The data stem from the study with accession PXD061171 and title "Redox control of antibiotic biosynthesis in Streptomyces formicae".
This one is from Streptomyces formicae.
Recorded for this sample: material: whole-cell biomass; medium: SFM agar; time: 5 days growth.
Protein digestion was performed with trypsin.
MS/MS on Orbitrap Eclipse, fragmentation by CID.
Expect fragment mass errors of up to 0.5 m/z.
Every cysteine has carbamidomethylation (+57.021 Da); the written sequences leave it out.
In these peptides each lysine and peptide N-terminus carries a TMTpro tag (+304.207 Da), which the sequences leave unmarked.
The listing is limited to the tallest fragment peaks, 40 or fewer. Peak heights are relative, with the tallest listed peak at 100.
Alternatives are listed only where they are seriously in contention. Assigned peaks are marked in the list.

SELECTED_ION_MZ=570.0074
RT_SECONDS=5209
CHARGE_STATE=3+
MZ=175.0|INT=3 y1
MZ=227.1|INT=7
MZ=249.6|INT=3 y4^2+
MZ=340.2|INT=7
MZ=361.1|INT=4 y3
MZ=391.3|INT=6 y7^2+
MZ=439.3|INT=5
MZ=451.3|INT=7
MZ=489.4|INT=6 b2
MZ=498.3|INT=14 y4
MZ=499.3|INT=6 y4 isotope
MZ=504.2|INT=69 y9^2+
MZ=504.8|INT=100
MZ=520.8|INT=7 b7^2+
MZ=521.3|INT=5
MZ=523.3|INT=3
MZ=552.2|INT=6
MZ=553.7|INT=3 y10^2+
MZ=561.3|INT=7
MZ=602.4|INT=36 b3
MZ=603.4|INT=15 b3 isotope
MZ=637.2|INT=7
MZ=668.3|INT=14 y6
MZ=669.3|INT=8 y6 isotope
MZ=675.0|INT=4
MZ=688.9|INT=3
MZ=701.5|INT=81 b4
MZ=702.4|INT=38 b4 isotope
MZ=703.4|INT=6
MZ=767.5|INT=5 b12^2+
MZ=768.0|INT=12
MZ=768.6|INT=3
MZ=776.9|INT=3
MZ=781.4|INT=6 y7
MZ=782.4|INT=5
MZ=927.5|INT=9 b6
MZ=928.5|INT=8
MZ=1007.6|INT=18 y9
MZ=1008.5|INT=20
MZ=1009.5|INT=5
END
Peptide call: LALVPEIVAHADR
P(correct): 0.99
Other contenders: none found
Elemental formula: C71[13C]7H131N19[15N]2O21; Monoisotopic mass: 1707.0004 Da; Mass error: -0.0 ppm; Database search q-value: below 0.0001; Species: Streptomyces formicae; Precursor neutral mass: 1707.000 Da; Order not shown by the fragments: L1-A2, P5-E6, V8-A9, A11-D12